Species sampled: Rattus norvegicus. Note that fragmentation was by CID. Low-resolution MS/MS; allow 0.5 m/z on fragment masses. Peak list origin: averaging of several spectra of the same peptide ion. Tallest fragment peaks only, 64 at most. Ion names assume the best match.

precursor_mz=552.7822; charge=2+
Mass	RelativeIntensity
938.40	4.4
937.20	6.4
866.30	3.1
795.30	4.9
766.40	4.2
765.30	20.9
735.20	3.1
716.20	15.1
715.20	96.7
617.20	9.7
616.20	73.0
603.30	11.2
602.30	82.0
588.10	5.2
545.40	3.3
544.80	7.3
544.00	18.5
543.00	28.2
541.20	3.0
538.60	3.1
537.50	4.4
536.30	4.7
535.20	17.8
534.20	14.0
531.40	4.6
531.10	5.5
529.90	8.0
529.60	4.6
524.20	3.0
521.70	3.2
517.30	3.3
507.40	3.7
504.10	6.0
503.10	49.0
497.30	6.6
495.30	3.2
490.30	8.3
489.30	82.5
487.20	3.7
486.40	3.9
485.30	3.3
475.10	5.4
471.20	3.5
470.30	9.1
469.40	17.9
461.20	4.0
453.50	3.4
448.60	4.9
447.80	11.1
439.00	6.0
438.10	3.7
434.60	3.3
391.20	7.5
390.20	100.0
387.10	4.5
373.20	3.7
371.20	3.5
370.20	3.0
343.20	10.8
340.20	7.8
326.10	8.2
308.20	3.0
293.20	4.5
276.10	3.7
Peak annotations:
- y2, 276.10
- b3, 340.20
- y3-NH3, 373.20
- y3, 390.20
- y3 isotope, 391.20
- y7²⁺, 447.80
- y4, 489.30
- y4 isotope, 490.30
- b4, 503.10
- b4 isotope, 504.10
- y5, 602.30
- y5 isotope, 603.30
- b5, 616.20
- b5 isotope, 617.20
- b6, 715.20
- b6 isotope, 716.20
- y6, 765.30
- y6 isotope, 766.40
Best hit: Q[-17.0265]VEYLVNEK, 99%
Modifications: cyclisation to pyroglutamate on Q1
Source protein: Aspartate aminotransferase, cytoplasmic (Got1, P13221)
Location: 370-378
Species: Rattus norvegicus
Order taken from the database: Q1-V2, E8-K9